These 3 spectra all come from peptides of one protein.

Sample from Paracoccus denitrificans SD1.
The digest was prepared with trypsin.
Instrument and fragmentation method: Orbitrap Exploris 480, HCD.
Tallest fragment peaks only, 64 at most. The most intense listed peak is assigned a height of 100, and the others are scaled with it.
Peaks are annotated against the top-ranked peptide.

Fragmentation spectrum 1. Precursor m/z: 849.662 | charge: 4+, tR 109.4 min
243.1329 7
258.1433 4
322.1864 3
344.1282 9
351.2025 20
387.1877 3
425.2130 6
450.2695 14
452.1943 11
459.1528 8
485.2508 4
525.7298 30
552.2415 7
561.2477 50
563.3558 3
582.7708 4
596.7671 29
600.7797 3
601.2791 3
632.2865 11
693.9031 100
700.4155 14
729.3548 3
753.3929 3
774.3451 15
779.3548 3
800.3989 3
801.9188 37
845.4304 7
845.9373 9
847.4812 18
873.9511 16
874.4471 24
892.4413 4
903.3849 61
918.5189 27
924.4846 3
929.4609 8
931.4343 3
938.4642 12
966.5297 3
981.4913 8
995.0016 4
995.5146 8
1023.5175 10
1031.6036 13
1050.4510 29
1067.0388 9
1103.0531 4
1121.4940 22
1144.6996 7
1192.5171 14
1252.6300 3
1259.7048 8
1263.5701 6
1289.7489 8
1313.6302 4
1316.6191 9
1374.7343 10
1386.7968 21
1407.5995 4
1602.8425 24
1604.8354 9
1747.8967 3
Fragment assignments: 351.20 y3 +FGK, 450.27 y4 +V, 563.36 y5 +I, 700.42 y6 +H, 847.48 y7 +F, 918.52 y8 +A, 1031.60 y9 +I, 1144.70 y10 +L, 1259.70 y11 +D, 1374.73 y12 +D, 753.39 y13^2+ +M, 1602.84 y14 +P, 801.92 y14^2+, 845.43 y15^2+ +S, 873.95 y16^2+ +G, 938.46 y17^2+ +E, 995.00 y18^2+ +L, 1023.52 y19^2+ +G, 1067.04 y20^2+ +S, 322.19 b3 +HAL, 485.25 b4 +Y, 243.13 b4^2+, 774.35 b7 +SSD, 903.38 b8 +E, 452.19 b8^2+, 1050.45 b9 +F, 525.73 b9^2+, 1121.49 b10 +A, 561.25 b10^2+, 1192.52 b11 +A, 596.77 b11^2+, 1263.57 b12 +A, 632.29 b12^2+, 1407.60 b14 +SG, 929.46 y17-18^2+, 552.24 b10-18^2+, 258.14 int(SGL), 344.13 int(PMD), 387.19 int(SGLE), 459.15 int(PMDD), 845.94 y15^2+ isotope, 874.45 y16^2+ isotope
ID: HALYSSDEFAAASGLEGSPMDDLIAFHIVFGK (confidence 99%)

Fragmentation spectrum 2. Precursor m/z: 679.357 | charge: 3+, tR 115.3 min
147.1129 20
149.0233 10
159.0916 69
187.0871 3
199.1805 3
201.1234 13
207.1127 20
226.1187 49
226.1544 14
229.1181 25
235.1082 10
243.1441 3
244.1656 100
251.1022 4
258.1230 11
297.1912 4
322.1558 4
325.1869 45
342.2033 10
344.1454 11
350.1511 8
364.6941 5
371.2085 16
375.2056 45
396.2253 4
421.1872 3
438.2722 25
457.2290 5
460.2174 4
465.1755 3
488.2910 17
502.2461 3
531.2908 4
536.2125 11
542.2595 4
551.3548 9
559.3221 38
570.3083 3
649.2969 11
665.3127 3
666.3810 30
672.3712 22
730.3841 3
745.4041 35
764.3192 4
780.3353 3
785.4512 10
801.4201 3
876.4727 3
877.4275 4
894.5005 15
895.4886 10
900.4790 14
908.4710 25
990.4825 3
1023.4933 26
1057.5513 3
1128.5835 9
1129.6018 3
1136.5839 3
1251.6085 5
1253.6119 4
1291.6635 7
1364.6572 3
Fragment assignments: 147.11 y1 +K, 244.17 y2 +P, 375.21 y3 +M, 488.29 y4 +L, 559.32 y5 +A, 745.40 y6 +W, 908.47 y7 +Y, 1023.49 y8 +D, 1136.58 y9 +L, 1251.61 y10 +D, 235.11 b2 +YA, 460.22 b4 +PQ, 672.37 b6 +VL, 785.45 b7 +L, 900.48 b8 +D, 1128.58 b10 +LD, 1291.66 b11 +Y, 226.15 y2-18, 364.69 y6-17^2+, 730.38 y12-18^2+, 542.26 b5-17, 207.11 a2, 201.12 int(LD-28), 226.12 int(PQ), 229.12 int(LD), 258.12 int(WA), 322.16 int(YW-28), 325.19 int(PQV), 342.20 int(LLD), 344.15 int(DLD), 350.15 int(YW), 371.21 int(WAL), 396.23 int(APQV), 421.19 int(YWA), 438.27 int(PQVL), 457.23 int(LDLD), 465.18 int(DYW), 502.25 int(WALM), 536.21 int(DYWA), 551.35 int(PQVLL), 666.38 int(PQVLLD), 159.09 imm(W)
ID: YAPQVLLDLDYWALMPK (confidence 99%)

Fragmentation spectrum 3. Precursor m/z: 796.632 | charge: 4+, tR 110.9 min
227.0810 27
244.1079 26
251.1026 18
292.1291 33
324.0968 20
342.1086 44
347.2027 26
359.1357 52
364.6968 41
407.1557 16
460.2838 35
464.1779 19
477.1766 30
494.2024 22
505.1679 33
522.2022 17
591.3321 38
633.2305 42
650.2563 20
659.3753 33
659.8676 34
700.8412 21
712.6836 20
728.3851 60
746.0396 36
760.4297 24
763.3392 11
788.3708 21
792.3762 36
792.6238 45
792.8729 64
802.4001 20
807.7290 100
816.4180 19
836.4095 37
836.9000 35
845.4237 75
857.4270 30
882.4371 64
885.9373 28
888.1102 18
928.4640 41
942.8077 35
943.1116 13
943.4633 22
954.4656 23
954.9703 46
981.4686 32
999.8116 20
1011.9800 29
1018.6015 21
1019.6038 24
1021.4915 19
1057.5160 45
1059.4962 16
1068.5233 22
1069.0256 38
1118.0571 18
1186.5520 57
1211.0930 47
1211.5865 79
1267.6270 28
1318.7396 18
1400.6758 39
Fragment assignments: 347.20 y3 +ATR, 460.28 y4 +L, 591.33 y5 +M, 728.39 y6 +H, 364.70 y6^2+, 857.43 y7 +E, 928.46 y8 +A, 1057.52 y9 +E, 1186.55 y10 +E, 1400.68 y12 +TI, 700.84 y12^2+, 836.41 y15^2+ +DGV, 885.94 y16^2+ +V, 954.47 y17^2+ +H, 1011.98 y18^2+ +D, 1068.52 y19^2+ +I, 712.68 y19^3+, 1118.06 y20^2+ +V, 1211.09 y22^2+ +GE, 807.73 y22^3+, 1267.63 y23^2+ +I, 845.42 y23^3+, 888.11 y24^3+ +Q, 999.81 y27^3+ +GDY, 244.11 b2 +WG, 359.14 b3 +D, 522.20 b4 +Y, 650.26 b5 +Q, 763.34 b6 +I, 633.23 b5-17, 494.20 a4, 792.38 parent-17^4+, 292.13 int(YQ), 407.16 int(DYQ), 464.18 int(GDYQ), 792.62 parent-17^4+ isotope, 792.87 parent-17^4+ 2nd isotope, 954.97 y17^2+ isotope, 1069.03 y19^2+ isotope, 1211.59 y22^2+ isotope
ID: WGDYQIGEVIDHVDGVTIEEAEHMLATR (confidence 99%)

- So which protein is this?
  L-erythro-3-methylmalyl-CoA dehydratase (Pden_0566, A1AZI4).

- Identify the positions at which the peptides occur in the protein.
  HALYSSDEFAAASGLEGSPMDDLIAFHIVFGK (43-74), WGDYQIGEVIDHVDGVTIEEAEHMLATR (195-222), YAPQVLLDLDYWALMPK (328-344).

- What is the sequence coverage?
  77/344 residues (22%).